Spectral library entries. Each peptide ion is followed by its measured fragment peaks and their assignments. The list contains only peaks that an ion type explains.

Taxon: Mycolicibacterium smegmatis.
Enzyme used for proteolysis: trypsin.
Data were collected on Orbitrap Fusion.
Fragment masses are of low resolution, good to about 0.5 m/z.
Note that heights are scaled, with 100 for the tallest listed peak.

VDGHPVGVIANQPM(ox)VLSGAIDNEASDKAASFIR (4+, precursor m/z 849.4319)
157.11 (25%)[y1-H2O]  175.18 (38%)[y1]  381.21 (25%)[b8^2 or a4]  409.18 (22%)[b4]  506.35 (16%)[b5]  593.35 (17%)[y5]  605.35 (16%)[b6]  654.92 (29%)[y12^2]  662.36 (20%)[b7]  664.37 (21%)[y6]
712.51 (25%)[y13^2]  733.47 (23%)[a8]  736.97 (74%)[y21^3]  761.43 (52%)[b8]  762.41 (27%)[b8 isotope]  769.04 (31%)[y14^2]  792.49 (21%)[y7]  833.10 (59%)[y16^2]  874.57 (38%)[b9]  875.53 (22%)[b9 isotope]
876.62 (96%)[y17^2]  933.31 (100%)[y18^2]  945.59 (22%)[b10]  982.71 (32%)[y19^2]  994.49 (26%)[y9]  1059.52 (27%)[b11]  1060.61 (19%)[b11 isotope]  1065.60 (24%)[y10]  1104.69 (56%)[y21^2]  1187.64 (48%)[b12]
1188.69 (19%)[b12 isotope]
Probability: 0.99